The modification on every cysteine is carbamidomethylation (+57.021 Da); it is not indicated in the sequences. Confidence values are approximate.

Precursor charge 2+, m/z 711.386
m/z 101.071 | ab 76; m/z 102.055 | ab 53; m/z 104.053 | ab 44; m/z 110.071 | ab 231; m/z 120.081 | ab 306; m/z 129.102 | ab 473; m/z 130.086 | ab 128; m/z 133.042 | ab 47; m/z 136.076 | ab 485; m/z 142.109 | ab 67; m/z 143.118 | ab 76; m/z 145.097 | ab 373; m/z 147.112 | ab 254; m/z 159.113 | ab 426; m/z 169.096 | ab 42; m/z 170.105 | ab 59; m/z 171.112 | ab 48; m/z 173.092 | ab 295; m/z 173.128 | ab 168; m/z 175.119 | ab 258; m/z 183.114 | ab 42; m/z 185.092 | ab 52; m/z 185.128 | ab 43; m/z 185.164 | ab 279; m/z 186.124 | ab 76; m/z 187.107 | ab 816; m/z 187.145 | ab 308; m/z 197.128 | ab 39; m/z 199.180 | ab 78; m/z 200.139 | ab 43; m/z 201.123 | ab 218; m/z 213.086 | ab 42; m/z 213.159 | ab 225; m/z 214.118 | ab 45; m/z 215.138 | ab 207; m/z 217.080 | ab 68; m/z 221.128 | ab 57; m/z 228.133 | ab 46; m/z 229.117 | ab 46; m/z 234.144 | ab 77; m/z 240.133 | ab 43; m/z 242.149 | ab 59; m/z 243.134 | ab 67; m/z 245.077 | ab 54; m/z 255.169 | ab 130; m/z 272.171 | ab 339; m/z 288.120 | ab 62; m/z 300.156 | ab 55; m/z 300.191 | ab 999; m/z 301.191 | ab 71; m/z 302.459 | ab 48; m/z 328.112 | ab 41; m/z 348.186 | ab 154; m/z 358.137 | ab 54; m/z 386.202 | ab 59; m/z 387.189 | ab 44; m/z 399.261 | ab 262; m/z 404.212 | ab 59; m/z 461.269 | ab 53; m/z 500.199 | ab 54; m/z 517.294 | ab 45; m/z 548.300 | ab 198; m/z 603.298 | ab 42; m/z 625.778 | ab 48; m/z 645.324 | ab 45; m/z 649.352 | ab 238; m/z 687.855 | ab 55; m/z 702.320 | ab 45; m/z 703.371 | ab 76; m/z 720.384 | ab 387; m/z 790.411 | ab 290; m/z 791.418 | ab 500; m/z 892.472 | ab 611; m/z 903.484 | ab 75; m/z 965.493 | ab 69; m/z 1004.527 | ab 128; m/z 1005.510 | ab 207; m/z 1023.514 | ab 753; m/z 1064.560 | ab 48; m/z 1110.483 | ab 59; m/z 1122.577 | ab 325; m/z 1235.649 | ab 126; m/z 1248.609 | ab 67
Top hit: SVLVMTAATSLNSK (0.99)
Calculated monoisotopic mass: 1420.7596 Da | Explained intensity: 64% | Cleavages seen: 12 of 13 | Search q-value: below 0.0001 | Protein match: T-complex protein 1 subunit delta (100118805, A0A7M7G3I7) | Location: 151-164 | Observed mass: 1420.757 Da
Matched peaks: 300.19 -> b3; 187.11 -> b2; 1023.51 -> y10; 892.47 -> y9; 791.42 -> y8; 129.10 -> y1-H2O; 159.11 -> a2; 720.38 -> y7; 145.10 -> internal TA-CO; 1122.58 -> y11; 173.09 -> internal TA; 185.16 -> internal VL-CO; 399.26 -> b4; 147.11 -> y1; 649.35 -> y6; 213.16 -> internal VL; 201.12 -> internal SL; 1005.51 -> y10-H2O; 548.30 -> y5; 173.13 -> internal SL-CO; 348.19 -> y3; 130.09 -> y1-NH3; 1235.65 -> y12; 234.14 -> y2; 703.37 -> y7-NH3; 461.27 -> y4; 228.13 -> internal LN; 104.05 -> immonium M; 200.14 -> internal LN-CO; 183.11 -> internal SL-H2O; 169.10 -> b2-H2O

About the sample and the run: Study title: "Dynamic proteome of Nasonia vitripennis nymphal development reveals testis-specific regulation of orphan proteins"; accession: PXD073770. Sample origin: Nasonia vitripennis. For digestion, trypsin was used. The data come from Q Exactive HF.